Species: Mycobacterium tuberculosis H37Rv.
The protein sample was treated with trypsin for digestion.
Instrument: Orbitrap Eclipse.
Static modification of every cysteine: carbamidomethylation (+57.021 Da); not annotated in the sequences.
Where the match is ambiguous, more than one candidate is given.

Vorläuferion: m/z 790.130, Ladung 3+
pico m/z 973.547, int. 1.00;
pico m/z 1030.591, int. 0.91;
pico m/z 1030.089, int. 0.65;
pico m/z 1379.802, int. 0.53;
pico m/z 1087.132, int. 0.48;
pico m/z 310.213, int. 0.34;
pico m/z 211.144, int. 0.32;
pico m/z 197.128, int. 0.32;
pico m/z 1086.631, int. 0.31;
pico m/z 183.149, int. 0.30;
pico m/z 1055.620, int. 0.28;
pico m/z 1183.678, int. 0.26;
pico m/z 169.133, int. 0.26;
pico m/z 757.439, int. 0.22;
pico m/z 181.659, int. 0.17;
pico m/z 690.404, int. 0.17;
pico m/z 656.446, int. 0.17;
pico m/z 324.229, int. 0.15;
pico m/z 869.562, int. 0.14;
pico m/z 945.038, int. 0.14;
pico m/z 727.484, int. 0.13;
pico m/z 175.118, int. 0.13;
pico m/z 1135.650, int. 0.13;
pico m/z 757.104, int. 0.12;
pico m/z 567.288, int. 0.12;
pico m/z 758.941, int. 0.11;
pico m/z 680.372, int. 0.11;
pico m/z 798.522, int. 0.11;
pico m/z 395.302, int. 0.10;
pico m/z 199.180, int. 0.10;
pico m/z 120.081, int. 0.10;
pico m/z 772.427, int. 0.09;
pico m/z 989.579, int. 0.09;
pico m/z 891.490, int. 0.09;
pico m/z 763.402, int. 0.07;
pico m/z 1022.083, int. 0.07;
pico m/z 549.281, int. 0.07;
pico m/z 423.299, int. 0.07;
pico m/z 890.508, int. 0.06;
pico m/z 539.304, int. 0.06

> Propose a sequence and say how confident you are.
VPLIGGTITHPVQGEAAAGVVLLR
Probability correct: 99%

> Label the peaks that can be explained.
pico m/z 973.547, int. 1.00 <y20++>;
pico m/z 1030.591, int. 0.91 <y21++ M+1>;
pico m/z 1030.089, int. 0.65 <y21++>;
pico m/z 1379.802, int. 0.53 <y14>;
pico m/z 1087.132, int. 0.48 <unknown>;
pico m/z 310.213, int. 0.34 <b3>;
pico m/z 211.144, int. 0.32 <int(PL)>;
pico m/z 197.128, int. 0.32 <b2>;
pico m/z 1086.631, int. 0.31 <b11>;
pico m/z 183.149, int. 0.30 <int(PL-CO)>;
pico m/z 1055.620, int. 0.28 <y11>;
pico m/z 1183.678, int. 0.26 <y12>;
pico m/z 169.133, int. 0.26 <a2>;
pico m/z 757.439, int. 0.22 <y23+++ M+1>;
pico m/z 181.659, int. 0.17 <unknown>;
pico m/z 690.404, int. 0.17 <y14++>;
pico m/z 656.446, int. 0.17 <y6>;
pico m/z 324.229, int. 0.15 <int(PLI)>;
pico m/z 869.562, int. 0.14 <y9>;
pico m/z 945.038, int. 0.14 <y19++>;
pico m/z 727.484, int. 0.13 <y7>;
pico m/z 175.118, int. 0.13 <y1>;
pico m/z 1135.650, int. 0.13 <unknown>;
pico m/z 757.104, int. 0.12 <y23+++>;
pico m/z 567.288, int. 0.12 <unknown>;
pico m/z 758.941, int. 0.11 <y15++>;
pico m/z 680.372, int. 0.11 <unknown>;
pico m/z 798.522, int. 0.11 <y8>;
pico m/z 395.302, int. 0.10 <a4>;
pico m/z 199.180, int. 0.10 <unknown>;
pico m/z 120.081, int. 0.10 <unknown>;
pico m/z 772.427, int. 0.09 <unknown>;
pico m/z 989.579, int. 0.09 <b10>;
pico m/z 891.490, int. 0.09 <unknown>;
pico m/z 763.402, int. 0.07 <unknown>;
pico m/z 1022.083, int. 0.07 <unknown>;
pico m/z 549.281, int. 0.07 <unknown>;
pico m/z 423.299, int. 0.07 <b4>;
pico m/z 890.508, int. 0.06 <unknown>;
pico m/z 539.304, int. 0.06 <unknown>